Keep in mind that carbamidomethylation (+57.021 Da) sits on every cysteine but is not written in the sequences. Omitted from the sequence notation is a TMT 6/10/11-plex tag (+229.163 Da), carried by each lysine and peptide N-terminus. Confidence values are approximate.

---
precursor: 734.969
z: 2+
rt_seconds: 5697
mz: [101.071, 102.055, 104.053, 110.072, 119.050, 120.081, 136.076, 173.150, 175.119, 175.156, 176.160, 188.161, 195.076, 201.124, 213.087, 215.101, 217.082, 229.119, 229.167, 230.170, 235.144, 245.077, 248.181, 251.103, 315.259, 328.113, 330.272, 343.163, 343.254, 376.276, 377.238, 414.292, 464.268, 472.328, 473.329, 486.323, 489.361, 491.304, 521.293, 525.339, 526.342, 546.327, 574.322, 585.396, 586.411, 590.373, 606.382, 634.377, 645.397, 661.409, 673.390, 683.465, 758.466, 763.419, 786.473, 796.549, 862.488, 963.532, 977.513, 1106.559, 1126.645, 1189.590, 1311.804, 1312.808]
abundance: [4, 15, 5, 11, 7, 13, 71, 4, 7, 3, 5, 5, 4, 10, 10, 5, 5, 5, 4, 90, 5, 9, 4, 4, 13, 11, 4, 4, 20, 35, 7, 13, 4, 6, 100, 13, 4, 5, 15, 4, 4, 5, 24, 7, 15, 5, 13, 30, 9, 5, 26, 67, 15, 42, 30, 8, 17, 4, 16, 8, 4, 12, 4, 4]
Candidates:
  IACVLPPLK (0.99)
Mods: only the fixed ones; Share of listed intensity explained: 39%; Backbone bonds with an ion: 8 of 8; Observed mass: 1467.923 Da
Matched peaks: 376.276: y(1)+ +K, 489.361: y(2)+ +L, 586.411: y(3)+ +P, 683.465: y(4)+ +P, 796.549: y(5)+ +L, 343.254: b(1)+ +I, 414.292: b(2)+ +A, 574.322: b(3)+ +C, 673.390: b(4)+ +V, 786.473: b(5)+ +L, 472.328: y(2)-NH3+, 315.259: a(1)+, 546.327: a(3)+, 645.397: a(4)+, 230.170: tag ion

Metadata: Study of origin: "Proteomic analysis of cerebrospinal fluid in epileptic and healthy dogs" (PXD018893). Sample organism: Canis lupus familiaris. Conditions of this sample: material: cerebrospinal fluid. Proteolytic enzyme: trypsin. Spectrometer: Q Exactive Plus.